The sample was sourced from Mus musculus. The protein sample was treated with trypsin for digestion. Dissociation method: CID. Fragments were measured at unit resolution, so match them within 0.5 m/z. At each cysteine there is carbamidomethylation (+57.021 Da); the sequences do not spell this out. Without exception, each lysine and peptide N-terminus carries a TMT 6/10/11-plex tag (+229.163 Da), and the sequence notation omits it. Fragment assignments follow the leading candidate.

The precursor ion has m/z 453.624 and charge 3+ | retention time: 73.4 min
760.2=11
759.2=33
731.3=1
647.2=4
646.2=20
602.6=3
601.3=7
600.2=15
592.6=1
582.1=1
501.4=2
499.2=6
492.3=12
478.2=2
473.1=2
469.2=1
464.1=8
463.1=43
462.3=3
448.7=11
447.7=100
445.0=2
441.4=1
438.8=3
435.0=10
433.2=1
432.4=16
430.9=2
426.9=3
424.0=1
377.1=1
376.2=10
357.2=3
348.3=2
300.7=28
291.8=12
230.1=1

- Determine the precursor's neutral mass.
  Applying (m/z − 1.00728) × 3 yields 1357.850 Da.

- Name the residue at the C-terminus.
  K, lysine.

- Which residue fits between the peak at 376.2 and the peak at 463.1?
  The gap equals 86.9 and corresponds to serine (S), which has a residue mass of 87.0.

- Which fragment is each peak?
  376.2	y1
463.1	y2
600.2	y3
300.7	y3^2
357.2	y4^2
499.2	b3
646.2	b4
759.2	b5
492.3	b7^2
447.7	precursor-18^3
377.1	y1+i
464.1	y2+i
601.3	y3+i
647.2	b4+i
760.2	b5+i

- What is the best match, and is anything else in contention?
  GLVFLHSK
Chance of being right: 99%
Other possibilities: none